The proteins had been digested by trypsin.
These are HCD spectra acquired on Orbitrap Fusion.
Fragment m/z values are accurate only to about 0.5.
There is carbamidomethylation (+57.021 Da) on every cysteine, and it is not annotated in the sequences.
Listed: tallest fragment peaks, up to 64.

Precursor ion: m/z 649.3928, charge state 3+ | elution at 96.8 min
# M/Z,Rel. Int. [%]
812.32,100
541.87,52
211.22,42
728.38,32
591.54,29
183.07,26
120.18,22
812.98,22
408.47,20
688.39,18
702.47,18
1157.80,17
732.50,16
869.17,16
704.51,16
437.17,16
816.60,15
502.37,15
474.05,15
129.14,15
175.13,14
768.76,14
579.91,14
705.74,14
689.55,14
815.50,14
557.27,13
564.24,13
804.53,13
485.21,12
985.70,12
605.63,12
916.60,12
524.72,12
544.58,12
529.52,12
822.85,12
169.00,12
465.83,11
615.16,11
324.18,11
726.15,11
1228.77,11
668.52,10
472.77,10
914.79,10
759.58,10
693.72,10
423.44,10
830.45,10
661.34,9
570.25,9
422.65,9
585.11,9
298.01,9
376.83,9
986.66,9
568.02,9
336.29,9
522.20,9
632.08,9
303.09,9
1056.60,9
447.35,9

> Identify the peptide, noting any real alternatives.
IPIPALLATAAVHNYLIR
Certainty: 99%

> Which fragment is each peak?
y15²⁺	812.32
y15³⁺	541.87
b2	211.22
y13²⁺	728.38
y6²⁺	408.47
y10	1157.80
y1	175.13
y6	815.50
y4	564.24
y8	985.70
y11²⁺	615.16
b3	324.18
y11	1228.77
b16²⁺	830.45
y5-NH3	661.34
y8 M+1	986.66
y9	1056.60

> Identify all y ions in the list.
y1, y4, y6, y8, y9, y10, y11, y13 and y15.

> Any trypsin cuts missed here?
None were missed.